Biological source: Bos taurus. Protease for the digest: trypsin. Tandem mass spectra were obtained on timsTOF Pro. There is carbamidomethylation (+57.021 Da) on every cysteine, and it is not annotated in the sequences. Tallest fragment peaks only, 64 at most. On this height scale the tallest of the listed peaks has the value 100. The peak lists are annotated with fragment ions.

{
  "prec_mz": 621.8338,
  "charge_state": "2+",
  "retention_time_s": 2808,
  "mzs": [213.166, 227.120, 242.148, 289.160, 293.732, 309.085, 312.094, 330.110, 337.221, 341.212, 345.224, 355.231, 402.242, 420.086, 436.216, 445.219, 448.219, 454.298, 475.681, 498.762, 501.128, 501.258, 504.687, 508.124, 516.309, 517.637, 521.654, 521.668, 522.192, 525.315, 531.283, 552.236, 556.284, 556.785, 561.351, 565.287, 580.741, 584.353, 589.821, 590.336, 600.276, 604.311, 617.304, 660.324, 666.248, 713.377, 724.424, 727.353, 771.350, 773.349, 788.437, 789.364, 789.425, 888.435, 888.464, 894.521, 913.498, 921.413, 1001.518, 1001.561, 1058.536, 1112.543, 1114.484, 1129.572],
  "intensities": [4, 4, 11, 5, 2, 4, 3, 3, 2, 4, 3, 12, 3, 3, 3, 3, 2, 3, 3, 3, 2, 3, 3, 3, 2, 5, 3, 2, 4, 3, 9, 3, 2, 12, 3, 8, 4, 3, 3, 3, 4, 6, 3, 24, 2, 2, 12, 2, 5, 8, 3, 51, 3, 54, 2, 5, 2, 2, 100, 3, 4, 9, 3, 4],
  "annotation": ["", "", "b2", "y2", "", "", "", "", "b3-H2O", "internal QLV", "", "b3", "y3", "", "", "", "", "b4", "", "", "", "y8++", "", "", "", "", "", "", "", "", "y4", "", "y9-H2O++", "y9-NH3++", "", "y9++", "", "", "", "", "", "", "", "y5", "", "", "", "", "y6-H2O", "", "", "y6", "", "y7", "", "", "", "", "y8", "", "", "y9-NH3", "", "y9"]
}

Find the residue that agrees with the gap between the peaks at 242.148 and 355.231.
gap=113.083; residue=leucine or isoleucine (L/I); residue mass=113.084

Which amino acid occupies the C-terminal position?
R (arginine).

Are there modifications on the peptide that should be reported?
No modification to report.

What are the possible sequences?
IQLVEEELNR, 0.99

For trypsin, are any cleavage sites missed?
Missed cleavages: none.

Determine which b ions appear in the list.
b2, b3 and b4.

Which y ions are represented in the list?
y2, y3, y4, y5, y6, y7, y8 and y9.

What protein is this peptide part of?
Tropomyosin alpha-4 chain (LOC101904481, A0AAA9S4D6), residues 62 to 71 (other genes whose proteins hold it: 1).